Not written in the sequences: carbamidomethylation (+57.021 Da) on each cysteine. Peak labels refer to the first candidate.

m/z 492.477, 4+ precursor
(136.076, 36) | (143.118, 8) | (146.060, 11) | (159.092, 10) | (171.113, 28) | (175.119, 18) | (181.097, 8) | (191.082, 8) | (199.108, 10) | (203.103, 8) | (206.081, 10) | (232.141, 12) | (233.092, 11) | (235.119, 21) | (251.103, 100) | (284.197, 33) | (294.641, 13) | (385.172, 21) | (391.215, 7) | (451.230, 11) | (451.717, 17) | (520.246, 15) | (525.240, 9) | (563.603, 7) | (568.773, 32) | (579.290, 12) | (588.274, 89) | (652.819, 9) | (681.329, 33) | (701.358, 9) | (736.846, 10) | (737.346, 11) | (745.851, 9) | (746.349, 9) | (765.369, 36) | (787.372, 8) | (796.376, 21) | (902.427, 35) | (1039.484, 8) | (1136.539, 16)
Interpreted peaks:
- y1, 175.119
- y3, 451.230
- y4, 579.290
- y5, 765.369
- y6, 902.427
- y6^2, 451.717
- y7, 1039.484
- y7^2, 520.246
- y8, 1136.539
- y8^2, 568.773
- y10^2, 652.819
- y11^2, 681.329
- y12^2, 745.851
- y13^2, 796.376
- y14^3, 563.603
- y12-H2O^2, 736.846
- y13-H2O^2, 787.372
- a2, 251.103
- internal-PT-CO, 171.113
- internal-PT-H2O, 181.097
- internal-PT, 199.108
- internal-PH, 235.119
- internal-PTEG, 385.172
- immonium Y, 136.076
- immonium W, 159.092
- y12-H2O^2 isotope, 737.346
- y12^2 isotope, 746.349
Proposed peptide: DYPTEGPAPHHWQFER (prob. 0.99)
PTMs: none
Calculated monoisotopic mass: 1965.8758 Da
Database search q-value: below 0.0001
Neutral mass: 1965.879 Da
Residues the ladder does not order: D1-Y2, P7-A8, F14-E15

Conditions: Protease for the digest: trypsin. MS/MS fragmentation: HCD.